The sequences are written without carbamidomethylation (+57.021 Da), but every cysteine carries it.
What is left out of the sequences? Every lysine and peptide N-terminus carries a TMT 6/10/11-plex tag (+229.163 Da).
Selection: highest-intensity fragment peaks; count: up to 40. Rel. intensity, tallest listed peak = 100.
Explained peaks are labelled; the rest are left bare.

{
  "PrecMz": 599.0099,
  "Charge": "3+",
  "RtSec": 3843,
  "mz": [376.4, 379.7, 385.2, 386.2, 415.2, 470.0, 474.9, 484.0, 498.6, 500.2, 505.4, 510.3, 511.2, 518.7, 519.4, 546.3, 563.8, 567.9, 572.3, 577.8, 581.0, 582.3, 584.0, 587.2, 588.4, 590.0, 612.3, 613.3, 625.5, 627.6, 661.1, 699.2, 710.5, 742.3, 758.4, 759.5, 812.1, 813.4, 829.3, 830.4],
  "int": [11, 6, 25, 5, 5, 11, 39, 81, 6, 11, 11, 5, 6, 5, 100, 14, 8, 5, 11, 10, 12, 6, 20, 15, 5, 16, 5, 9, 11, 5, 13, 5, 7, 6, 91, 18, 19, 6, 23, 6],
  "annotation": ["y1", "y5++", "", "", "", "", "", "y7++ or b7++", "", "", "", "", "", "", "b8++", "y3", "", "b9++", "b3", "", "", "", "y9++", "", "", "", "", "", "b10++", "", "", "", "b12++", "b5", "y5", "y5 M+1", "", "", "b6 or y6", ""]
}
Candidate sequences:
#1 NLDGISHAPN[Deamidated]AVK (confidence 0.98)
Modified residues: deamidation on N10
Precursor error: +2.1 ppm
Cleavages seen: 7 of 12
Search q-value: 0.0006
Taxon: Homo sapiens
Measured neutral mass: 1794.008 Da

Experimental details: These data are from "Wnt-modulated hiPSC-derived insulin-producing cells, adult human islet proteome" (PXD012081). Organism: Homo sapiens. Experimental condition: run type: fraction series; material: hiPSC-derived pancreatic endocrine cells and adult pancreatic islets (mixed in TMT pool); extract: basic pH reversed-phase peptide fraction. The protease here was trypsin. Spectra were recorded on Orbitrap Fusion using CID fragmentation. Low-resolution MS/MS; allow 0.5 m/z on fragment masses.